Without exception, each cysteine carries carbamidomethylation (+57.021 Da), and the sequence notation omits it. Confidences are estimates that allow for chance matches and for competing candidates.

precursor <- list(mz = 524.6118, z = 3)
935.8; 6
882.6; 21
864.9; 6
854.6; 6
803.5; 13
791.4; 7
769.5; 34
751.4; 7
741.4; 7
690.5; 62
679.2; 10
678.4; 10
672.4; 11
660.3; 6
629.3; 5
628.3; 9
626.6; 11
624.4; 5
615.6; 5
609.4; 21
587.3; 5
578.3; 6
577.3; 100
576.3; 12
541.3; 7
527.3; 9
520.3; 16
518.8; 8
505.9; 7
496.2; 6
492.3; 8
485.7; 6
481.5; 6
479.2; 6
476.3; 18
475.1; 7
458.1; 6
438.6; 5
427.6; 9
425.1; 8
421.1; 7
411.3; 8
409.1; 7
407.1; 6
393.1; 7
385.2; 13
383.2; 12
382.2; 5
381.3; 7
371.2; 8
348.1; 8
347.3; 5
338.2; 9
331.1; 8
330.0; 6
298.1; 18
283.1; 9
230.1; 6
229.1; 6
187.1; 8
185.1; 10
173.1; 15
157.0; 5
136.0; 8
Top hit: TVHSLACLLTQYR(+10.01)
P(correct): 0.99
Modified residues: a heavy SILAC label on R13
Formula: C62[13C]6H112N16[15N]4O20S
Theoretical neutral mass: 1570.8165 Da
Error: -1.9 ppm
Matched intensity: 53%
Bonds covered: 8 of 12
Protein match: Multifunctional protein CAD (CAD, P27708)
Protein positions: 2086-2098
Taxon: Homo sapiens
Residues whose order the peaks leave open: T1-H3, S4-A6
Explained peaks:
  185.1 y1
  348.1 y2
  476.3 y3
  577.3 y4
  690.5 y5
  803.5 y6
  338.2 b3
  609.4 b6
  769.5 b7
  385.2 b7++
  882.6 b8
  672.4 y5-H2O
  520.3 b5-H2O
  751.4 b7-H2O
  173.1 a2
  518.8 p-H2O+++
  136.0 immonium Y
  578.3 y4 isotope

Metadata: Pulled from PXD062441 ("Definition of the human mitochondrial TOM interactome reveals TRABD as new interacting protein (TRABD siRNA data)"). The sample material stems from Homo sapiens. The sample: strain: HEK293 Flp-In T-REx; material: whole cell lysate; medium: SILAC DMEM high glucose with 10% dialyzed FBS; time: 72 h after siRNA transfection; silac mix: TRABD siRNA versus non-targeting siRNA. Protease used: trypsin. The instrument was Orbitrap Ascend, and the fragmentation method was HCD. MS2 resolution: low (0.5 m/z tolerance).